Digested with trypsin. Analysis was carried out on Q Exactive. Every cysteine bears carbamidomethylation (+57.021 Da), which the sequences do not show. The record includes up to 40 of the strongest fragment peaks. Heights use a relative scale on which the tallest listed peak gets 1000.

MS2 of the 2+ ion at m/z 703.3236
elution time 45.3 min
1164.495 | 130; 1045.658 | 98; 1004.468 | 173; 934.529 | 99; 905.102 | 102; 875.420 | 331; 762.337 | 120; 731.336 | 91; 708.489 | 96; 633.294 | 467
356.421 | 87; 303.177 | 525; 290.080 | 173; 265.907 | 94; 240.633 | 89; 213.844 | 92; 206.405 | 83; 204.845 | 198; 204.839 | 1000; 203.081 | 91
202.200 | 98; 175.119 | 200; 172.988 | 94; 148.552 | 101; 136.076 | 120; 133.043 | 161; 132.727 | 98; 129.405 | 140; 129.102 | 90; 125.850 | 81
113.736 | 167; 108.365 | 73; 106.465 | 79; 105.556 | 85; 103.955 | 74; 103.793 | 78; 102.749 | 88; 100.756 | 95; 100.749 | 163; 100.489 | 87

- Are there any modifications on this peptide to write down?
  Nope.

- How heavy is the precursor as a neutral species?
  The calculation (m/z − 1.00728) × 2 returns 1404.633 Da.

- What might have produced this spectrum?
  GAICELESQDQR
Certainty: 99%

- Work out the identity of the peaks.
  {"303.177": "y2", "633.294": "y5", "875.420": "y7", "175.119": "y1", "1004.468": "y8", "133.043": "C(cam) immonium", "1164.495": "y9", "762.337": "y6"}

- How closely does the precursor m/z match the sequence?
  A theoretical m/z of 703.3224 puts the error at +1.6 ppm.